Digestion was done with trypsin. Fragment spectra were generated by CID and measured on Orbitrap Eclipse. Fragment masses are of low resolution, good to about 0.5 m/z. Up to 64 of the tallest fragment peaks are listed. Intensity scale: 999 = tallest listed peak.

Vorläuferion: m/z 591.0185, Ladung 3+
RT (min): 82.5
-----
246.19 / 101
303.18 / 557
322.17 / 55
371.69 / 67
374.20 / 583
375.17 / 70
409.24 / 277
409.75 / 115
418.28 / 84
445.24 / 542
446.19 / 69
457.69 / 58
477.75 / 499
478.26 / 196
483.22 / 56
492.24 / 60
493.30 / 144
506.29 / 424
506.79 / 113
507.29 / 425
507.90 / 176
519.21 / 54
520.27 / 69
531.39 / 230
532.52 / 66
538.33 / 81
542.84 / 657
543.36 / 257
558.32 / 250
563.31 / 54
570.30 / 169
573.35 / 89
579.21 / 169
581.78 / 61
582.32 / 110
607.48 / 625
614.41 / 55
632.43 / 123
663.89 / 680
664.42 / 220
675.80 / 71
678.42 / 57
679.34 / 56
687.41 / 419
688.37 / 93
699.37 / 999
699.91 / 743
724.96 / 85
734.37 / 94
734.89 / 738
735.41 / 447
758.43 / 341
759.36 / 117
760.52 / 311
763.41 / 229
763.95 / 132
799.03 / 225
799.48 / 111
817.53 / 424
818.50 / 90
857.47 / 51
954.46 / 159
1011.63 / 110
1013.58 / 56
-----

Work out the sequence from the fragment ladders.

A neutral mass of 1770.034 Da follows from the precursor at m/z 591.0185 with charge 3+.

Here is the y series, read from the C-terminus and starting from water plus a proton (19.018):
y2 246.19: +227.17 = a gap consistent with A + R, or L/I + N, or Q + V
y3 303.18: +56.99 = G
y4 374.20: +71.02 = A
y5 445.24: +71.04 = A
y6 558.32: +113.08 = L/I
y7 687.41: +129.09 = E
y8 758.43: +71.02 = A
y9 857.47: +99.04 = V
y10 954.46: +96.99 = P
y11 1011.63: +57.17 = G
Mass difference, last y ion to MH+: 759.41 = a stretch of undetermined residues

b series, reading in from the N-terminus, initial value a proton (1.007):
b1 418.28: +417.27 = L/I with the terminal +304.21
b2 531.39: +113.11 = L/I
b3 632.43: +101.04 = T
b4 760.52: +128.09 = Q
b5 817.53: +57.01 = G
b7 1013.58: +196.05 = a gap consistent with P + V

The steps fix (tmtpro)-LLTQGPVAELAAG<227.17>, where a mass stands for residues that they leave open. Mass does not tell L from I, so L stands for either.

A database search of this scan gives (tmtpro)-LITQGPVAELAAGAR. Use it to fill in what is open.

227.17 Da is AR, whose residues add up to 227.138.
Total: 1770.032 Da calculated, 1770.034 Da from the precursor.

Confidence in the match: 99%
Identified fragments:
y2 +AR 246.19
y3 +G 303.18
y4 +A 374.20
y5 +A 445.24
y6 +L 558.32
y7 +E 687.41
y8 +A 758.43
y9 +V 857.47
y10 +P 954.46
y10(2+) 477.75
y11 +G 1011.63
y11(2+) 506.29
y12(2+) +Q 570.30
b1 +(tmtpro)-L 418.28
b2 +I 531.39
b3 +T 632.43
b4 +Q 760.52
b5 +G 817.53
b7 +PV 1013.58
b7(2+) 507.29
b8(2+) +A 542.84
b9(2+) +E 607.48
b10(2+) +L 663.89
b11(2+) +A 699.37
b12(2+) +A 734.89
b13(2+) +G 763.41
b14(2+) +A 799.03
b3-H2O 614.41
y4 iso1 375.17
y5 iso1 446.19
b2 iso1 532.52
y7 iso1 688.37
y8 iso1 759.36
b5 iso1 818.50